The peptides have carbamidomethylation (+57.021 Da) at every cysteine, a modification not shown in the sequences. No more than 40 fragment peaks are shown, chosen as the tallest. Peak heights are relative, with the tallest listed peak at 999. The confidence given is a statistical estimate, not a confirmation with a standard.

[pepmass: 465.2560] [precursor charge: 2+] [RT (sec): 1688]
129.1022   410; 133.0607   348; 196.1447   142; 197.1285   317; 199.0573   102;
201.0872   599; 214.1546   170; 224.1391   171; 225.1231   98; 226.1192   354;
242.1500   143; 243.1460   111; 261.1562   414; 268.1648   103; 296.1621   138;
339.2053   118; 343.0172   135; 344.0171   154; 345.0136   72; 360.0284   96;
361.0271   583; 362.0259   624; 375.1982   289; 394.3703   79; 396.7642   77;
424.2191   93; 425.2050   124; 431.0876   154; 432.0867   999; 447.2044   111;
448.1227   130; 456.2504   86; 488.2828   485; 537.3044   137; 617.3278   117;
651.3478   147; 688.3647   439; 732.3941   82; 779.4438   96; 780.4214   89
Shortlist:
  QLAELNKN, probability 0.99
Formula: C39H68N12O14; Precursor error: -0.4 ppm; Intensity explained: 40%; Bond coverage: 6 of 7; Source protein: Ubiquitin-conjugating enzyme E2 G1 (UBE2G1, P62253); Protein positions: 13-20; Species: Homo sapiens; Residues whose order the peaks leave open: Q1-L2
Peak assignments: 133.0607 [y1], 214.1546 [a2], 224.1391 [b2-H2O], 225.1231 [b2-NH3], 242.1500 [b2], 243.1460 [y2-H2O], 261.1562 [y2], 296.1621 [b3-NH3], 375.1982 [y3], 424.2191 [b4-H2O], 425.2050 [b4-NH3], 456.2504 [precursor-H2O++], 488.2828 [y4], 537.3044 [b5-H2O], 617.3278 [y5], 651.3478 [b6-H2O], 688.3647 [y6], 779.4438 [b7-H2O], 780.4214 [b7-NH3]

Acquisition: The sample is from Homo sapiens. Tandem mass spectra were obtained by HCD.